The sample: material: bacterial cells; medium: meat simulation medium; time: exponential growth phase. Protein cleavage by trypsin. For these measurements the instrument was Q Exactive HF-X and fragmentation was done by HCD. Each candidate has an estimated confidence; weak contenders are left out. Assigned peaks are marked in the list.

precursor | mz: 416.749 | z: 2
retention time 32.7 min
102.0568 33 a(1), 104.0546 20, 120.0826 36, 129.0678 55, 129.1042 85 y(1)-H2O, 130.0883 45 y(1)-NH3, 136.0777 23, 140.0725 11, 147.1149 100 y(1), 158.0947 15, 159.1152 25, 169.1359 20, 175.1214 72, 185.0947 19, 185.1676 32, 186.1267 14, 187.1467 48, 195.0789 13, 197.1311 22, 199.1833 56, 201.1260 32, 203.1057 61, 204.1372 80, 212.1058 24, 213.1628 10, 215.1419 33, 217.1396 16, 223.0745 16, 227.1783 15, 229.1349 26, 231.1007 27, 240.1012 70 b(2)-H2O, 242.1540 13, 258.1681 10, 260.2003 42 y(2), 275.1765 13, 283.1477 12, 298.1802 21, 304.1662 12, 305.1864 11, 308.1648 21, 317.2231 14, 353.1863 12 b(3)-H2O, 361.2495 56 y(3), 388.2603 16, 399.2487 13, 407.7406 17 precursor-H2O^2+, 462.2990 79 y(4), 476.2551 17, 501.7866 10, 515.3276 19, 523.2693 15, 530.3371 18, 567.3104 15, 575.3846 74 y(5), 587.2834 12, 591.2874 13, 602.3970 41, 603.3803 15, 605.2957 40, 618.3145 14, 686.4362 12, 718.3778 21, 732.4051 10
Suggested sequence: EQLTTLK
Probability correct: 90%
Alternative assignments: TETLLQK (confidence 5%)
Elemental formula: C36H65N9O13
Bond coverage: 5 of 6
Observed mass: 831.483 Da
Order not fixed by the main ion series: E1-Q2